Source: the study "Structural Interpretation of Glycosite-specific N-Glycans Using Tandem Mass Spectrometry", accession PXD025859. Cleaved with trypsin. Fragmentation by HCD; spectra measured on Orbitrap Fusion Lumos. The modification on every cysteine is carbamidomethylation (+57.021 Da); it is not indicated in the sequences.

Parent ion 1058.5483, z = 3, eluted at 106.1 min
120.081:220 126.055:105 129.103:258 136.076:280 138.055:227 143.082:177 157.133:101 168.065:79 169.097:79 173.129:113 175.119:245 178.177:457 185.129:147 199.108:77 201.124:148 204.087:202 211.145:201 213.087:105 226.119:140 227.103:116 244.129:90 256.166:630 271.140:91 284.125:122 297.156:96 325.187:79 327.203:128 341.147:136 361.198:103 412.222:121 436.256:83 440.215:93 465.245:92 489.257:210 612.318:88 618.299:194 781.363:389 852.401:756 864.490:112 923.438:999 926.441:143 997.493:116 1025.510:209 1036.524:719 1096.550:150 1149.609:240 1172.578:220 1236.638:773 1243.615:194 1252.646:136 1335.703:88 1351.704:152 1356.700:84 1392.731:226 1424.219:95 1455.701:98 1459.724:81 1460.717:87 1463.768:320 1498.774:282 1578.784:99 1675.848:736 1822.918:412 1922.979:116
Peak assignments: 120.081: imm. F, 136.076: imm. Y, 143.082: b2, 157.133: int. AL-CO, 173.129: int. SL-CO, 175.119: y1, 185.129: int. AL, 201.124: int. SL, 213.087: int. PD, 226.119: int. GVS-H2O, 244.129: int. GVS, 256.166: b3, 284.125: int. PDA, 327.203: b4, 341.147: int. PDAG, 361.198: y2, 440.215: int. PDAGV, 465.245: int. LDHV, 489.257: y3, 618.299: y4, 781.363: y5, 852.401: y6, 923.438: y7, 1036.524: y8, 1149.609: y9, 1236.638: y10, 1252.646: b13, 1335.703: y11, 1351.704: b14, 1392.731: y12, 1424.219: y26 2+, 1459.724: y27 2+, 1463.768: y13, 1498.774: b15, 1578.784: y14, 1675.848: y15, 1822.918: y16
Plausible peptides:
  AALAGGTTMILDHVFPDAGVSLLAAYEQWR | very high
Modifications: none; Formula: C144H221N37O42S; Precursor mass error: +6.8 ppm; Cleavages seen: 20 of 29; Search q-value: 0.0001; Protein: Dihydropyrimidinase-related protein 4 (Dpysl4, O35098); Protein positions: 95-124; Observed mass: 3172.623 Da; Stretches of unproven order: G5-H13